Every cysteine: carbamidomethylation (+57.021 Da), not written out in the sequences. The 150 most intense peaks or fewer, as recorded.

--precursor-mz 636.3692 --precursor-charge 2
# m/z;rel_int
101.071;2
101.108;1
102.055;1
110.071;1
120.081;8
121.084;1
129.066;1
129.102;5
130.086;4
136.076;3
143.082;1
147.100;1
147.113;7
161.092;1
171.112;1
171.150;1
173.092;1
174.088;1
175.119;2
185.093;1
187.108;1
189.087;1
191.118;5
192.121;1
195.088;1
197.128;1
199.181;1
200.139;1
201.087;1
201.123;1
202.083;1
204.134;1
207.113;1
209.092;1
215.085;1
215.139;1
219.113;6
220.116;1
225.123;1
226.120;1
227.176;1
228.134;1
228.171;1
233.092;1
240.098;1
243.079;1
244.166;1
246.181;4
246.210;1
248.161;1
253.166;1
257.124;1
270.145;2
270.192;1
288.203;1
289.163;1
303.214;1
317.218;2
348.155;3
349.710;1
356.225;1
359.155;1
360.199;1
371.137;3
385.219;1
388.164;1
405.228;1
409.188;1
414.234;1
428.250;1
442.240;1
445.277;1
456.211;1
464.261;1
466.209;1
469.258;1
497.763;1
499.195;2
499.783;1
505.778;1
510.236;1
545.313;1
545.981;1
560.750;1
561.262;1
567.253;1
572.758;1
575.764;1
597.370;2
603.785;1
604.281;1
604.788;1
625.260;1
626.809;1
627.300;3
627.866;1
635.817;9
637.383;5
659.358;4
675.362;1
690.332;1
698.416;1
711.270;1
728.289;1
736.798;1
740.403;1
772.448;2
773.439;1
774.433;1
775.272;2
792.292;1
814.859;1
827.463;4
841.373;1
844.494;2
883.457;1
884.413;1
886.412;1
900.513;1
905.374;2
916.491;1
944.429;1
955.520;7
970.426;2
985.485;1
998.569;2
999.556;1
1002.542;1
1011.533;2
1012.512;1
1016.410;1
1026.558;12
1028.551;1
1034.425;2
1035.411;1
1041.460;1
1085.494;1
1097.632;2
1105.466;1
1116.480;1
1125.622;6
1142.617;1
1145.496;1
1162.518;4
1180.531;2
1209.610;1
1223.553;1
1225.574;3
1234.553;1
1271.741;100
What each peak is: 101.071 -> imm Q, 101.108 -> imm K, 102.055 -> imm E, 129.102 -> y1-H2O, 130.086 -> y1-NH3, 147.113 -> y1, 228.171 -> y2-H2O, 246.181 -> y2, 253.166 -> b2-NH3, 270.192 -> b2, 317.218 -> y3, 349.710 -> b6^2, 359.155 -> int(TEQ), 385.219 -> b3, 405.228 -> b7-H2O^2, 414.234 -> b7^2, 428.250 -> y4-NH3, 445.277 -> y4, 469.258 -> b8-H2O^2, 597.370 -> b5, 675.362 -> y6, 698.416 -> b6, 774.433 -> y7, 827.463 -> b7, 955.520 -> b8, 998.569 -> a9, 1002.542 -> y9, 1026.558 -> b9, 1097.632 -> a10, 1125.622 -> b10
Peptide: LRDIVTEQAVK (prob. 99%)
Modified residues: none
Mass error: -0.5 ppm
Bonds covered: 9 of 10
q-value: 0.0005
Residues whose order the peaks leave open: L1-R2

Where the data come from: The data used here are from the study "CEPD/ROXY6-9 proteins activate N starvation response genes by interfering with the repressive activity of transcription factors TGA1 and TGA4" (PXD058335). The sample was prepared from Arabidopsis thaliana. Proteolysis was carried out with trypsin. Source instrument: Q Exactive HF. Note that fragments of known charge are reported as if singly charged.